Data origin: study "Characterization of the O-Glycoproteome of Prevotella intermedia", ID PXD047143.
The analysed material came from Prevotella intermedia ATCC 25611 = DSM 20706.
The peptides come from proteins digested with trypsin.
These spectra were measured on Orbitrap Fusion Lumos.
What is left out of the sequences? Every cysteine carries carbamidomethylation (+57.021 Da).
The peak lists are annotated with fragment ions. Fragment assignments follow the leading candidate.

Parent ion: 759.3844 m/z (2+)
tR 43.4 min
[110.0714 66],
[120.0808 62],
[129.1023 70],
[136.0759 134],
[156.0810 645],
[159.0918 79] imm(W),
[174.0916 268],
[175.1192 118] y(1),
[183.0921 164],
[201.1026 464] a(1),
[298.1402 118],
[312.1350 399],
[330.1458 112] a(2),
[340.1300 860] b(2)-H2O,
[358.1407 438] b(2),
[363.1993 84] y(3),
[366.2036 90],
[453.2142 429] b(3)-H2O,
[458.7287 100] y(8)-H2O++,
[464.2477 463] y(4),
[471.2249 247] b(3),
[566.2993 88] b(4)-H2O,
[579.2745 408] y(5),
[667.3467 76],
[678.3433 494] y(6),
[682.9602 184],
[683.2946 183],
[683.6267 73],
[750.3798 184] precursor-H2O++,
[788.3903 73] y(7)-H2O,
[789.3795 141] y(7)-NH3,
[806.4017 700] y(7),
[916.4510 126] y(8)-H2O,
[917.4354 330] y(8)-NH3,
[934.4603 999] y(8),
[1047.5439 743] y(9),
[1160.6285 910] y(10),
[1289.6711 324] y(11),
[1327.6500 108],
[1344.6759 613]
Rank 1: [+42.0106]-WELLQQVDTSTR
How sure: very likely, 85%
Modifications: acetylation on the N-terminus
Mass error: +1.4 ppm
Cleavages seen: 10 of 11
Protein match: Keratin, type II cytoskeletal 1 (KRT1, P04264)
Position in protein: 212-223
Taxon: Homo sapiens